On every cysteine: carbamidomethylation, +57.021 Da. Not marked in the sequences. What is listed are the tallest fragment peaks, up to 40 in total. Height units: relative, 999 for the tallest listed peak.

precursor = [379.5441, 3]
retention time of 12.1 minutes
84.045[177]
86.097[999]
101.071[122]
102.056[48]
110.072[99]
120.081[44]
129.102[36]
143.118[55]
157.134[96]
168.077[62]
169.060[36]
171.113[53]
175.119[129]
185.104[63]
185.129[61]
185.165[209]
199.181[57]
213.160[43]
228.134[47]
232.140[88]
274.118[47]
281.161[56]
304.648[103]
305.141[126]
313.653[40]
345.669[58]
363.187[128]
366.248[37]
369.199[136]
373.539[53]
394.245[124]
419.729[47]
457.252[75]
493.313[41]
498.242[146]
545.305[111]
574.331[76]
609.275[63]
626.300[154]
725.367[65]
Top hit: QGLIVQEHGR - almost certain
Chemical formula: C48H81N17O15 | Theoretical neutral mass: 1135.6098 Da | Error: +0.6 ppm | Intensity explained: 83% | Protein: Oligopeptide transporter, OPT family (MXAN_3356, Q1D720) | Residues the ladder does not order: Q1-L3
What each peak is:
84.045[177] imm. E-H2O
86.097[999] imm. L/I
101.071[122] a1+
102.056[48] imm. E
110.072[99] imm. H
120.081[44] ?
129.102[36] ?
143.118[55] internal-GL-CO
157.134[96] ?
168.077[62] b2-H2O+
169.060[36] b2-NH3+
171.113[53] internal-GL
175.119[129] y1+
185.104[63] y3++
185.129[61] ?
185.165[209] internal-IV-CO
199.181[57] ?
213.160[43] internal-IV
228.134[47] internal-VQ
232.140[88] y2+
274.118[47] ?
281.161[56] b3-H2O+
304.648[103] y5-H2O++
305.141[126] y5-NH3++
313.653[40] y5++
345.669[58] ?
363.187[128] y6++
366.248[37] ?
369.199[136] y3+
373.539[53] precursor-H2O+++
394.245[124] b4-H2O+
419.729[47] y7++
457.252[75] ?
493.313[41] b5-H2O+
498.242[146] y4+
545.305[111] ?
574.331[76] ?
609.275[63] y5-NH3+
626.300[154] y5+
725.367[65] y6+

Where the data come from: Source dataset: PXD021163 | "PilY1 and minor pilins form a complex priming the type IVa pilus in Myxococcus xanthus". The sample analysed here came from Myxococcus xanthus DK 1622. Conditions of this sample: strain: DK1622 derivative. Digestion enzyme: trypsin. Analysis was carried out on Q Exactive.